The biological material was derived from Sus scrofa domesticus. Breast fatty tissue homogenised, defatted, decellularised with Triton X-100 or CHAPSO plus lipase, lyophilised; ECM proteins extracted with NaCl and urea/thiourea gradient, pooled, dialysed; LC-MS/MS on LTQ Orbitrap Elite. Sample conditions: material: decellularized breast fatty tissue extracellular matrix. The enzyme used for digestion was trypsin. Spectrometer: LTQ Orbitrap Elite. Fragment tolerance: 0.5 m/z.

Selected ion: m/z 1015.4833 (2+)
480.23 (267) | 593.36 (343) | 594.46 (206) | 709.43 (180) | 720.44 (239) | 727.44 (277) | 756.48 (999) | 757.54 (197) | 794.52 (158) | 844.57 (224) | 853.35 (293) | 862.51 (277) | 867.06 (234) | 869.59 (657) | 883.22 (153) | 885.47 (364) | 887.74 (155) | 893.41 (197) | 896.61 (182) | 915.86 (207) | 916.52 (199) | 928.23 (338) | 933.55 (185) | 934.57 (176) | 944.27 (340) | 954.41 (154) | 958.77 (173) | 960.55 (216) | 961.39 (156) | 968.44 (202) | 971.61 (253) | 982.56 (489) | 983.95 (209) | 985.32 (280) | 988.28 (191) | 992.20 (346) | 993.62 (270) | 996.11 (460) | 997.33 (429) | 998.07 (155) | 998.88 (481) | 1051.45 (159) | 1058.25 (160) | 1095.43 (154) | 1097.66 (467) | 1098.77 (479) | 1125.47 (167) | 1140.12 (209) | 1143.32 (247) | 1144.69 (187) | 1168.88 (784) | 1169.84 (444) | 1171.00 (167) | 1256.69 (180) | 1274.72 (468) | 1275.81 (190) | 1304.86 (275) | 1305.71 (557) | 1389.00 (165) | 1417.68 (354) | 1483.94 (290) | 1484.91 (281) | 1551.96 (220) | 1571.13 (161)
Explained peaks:
y4 480.23
y5 +I 593.36
y6 +Y 756.48
y7 +L 869.59
y8 +L 982.56
y9 +D 1097.66
y10 +A 1168.88
y13 +SDL 1483.94
y14 +S 1571.13
b9 862.51
b10 +A 933.55
b13 +DLL 1274.72
b9-H2O 844.57
b13-H2O 1256.69
y6 13C 757.54
y10 13C 1169.84
b13 13C 1275.81
y13 13C 1484.91
What it could be:
1. DGATDSSDLADLLYIEFGK, probability 99%
Modifications: none
Molecular formula: C89H136N20O34
Monoisotopic mass: 2028.9528 Da
Explained intensity: 38%
Backbone bonds with an ion: 9 of 18